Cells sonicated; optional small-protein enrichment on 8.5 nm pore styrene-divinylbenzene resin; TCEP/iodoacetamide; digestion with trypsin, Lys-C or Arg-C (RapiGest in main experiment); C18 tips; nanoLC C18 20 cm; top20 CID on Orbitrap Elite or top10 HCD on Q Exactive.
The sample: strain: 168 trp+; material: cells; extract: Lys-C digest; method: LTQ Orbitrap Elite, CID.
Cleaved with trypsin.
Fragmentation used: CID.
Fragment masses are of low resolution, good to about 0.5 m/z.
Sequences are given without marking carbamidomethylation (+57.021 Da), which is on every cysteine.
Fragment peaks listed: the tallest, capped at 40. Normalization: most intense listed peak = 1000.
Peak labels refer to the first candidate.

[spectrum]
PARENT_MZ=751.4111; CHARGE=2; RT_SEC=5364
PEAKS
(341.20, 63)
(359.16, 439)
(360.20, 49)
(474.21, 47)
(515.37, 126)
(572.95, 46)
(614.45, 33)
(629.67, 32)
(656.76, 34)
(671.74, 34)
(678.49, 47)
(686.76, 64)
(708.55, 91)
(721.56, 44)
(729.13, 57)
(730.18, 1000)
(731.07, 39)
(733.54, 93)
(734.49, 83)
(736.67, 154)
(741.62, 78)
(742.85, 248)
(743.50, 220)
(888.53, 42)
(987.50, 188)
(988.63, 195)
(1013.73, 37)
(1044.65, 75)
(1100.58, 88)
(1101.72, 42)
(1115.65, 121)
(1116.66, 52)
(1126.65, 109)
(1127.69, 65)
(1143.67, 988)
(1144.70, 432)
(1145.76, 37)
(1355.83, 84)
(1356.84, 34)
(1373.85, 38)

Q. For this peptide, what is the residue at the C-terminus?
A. Lysine (K).

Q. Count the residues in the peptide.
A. Its length is 14 residues.

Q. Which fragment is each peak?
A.
* 359.16 = y3+
* 515.37 = y5+
* 614.45 = y6+
* 988.63 = y9+
* 1144.70 = y11+
* 572.95 = y11++
* 629.67 = y12++
* 741.62 = b7+
* 888.53 = b8+
* 987.50 = b9+
* 1044.65 = b10+
* 1143.67 = b11+
* 1355.83 = b13+
* 1126.65 = b11-NH3+
* 1115.65 = a11+
* 360.20 = y3+ iso1
* 1145.76 = y11+ iso1
* 1356.84 = b13+ iso1

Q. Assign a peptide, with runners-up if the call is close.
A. (carb)-SNIGVARFVGVPDK
Estimated confidence: 0.85
Other candidates: none